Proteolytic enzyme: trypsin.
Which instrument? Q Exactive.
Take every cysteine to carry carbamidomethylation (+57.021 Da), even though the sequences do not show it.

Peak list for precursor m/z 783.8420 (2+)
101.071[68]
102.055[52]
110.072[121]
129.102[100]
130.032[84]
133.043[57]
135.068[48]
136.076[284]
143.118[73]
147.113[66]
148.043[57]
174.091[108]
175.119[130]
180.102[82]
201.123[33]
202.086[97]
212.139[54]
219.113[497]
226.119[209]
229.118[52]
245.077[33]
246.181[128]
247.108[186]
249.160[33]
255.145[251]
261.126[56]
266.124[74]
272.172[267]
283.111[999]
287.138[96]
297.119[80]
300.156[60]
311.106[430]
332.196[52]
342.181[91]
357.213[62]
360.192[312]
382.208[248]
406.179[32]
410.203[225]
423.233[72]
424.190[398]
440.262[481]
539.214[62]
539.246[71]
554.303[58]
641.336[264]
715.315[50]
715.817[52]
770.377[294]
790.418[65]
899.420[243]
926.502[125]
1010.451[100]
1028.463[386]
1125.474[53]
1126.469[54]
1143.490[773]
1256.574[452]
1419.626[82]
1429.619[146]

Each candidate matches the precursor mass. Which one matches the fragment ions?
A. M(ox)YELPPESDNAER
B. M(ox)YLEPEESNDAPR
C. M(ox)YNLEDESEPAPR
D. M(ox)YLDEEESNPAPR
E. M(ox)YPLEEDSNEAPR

Choose D, M(ox)YLDEEESNPAPR.

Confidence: secure, 99%
Matched peaks: 102.055 (imm E); 136.076 (imm Y); 175.119 (y1); 201.123 (int LD-CO); 229.118 (int LD); 245.077 (int DE); 247.108 (b2-CH4SO); 255.145 (y2-NH3); 272.172 (y2); 283.111 (a2); 311.106 (b2); 360.192 (b3-CH4SO); 406.179 (b3-H2O); 423.233 (y4-NH3); 424.190 (b3); 440.262 (y4); 539.214 (b4); 554.303 (y5); 641.336 (y6); 770.377 (y7); 899.420 (y8); 1010.451 (y9-H2O); 1028.463 (y9); 1125.474 (y10-H2O); 1126.469 (y10-NH3); 1143.490 (y10); 1256.574 (y11); 1419.626 (y12)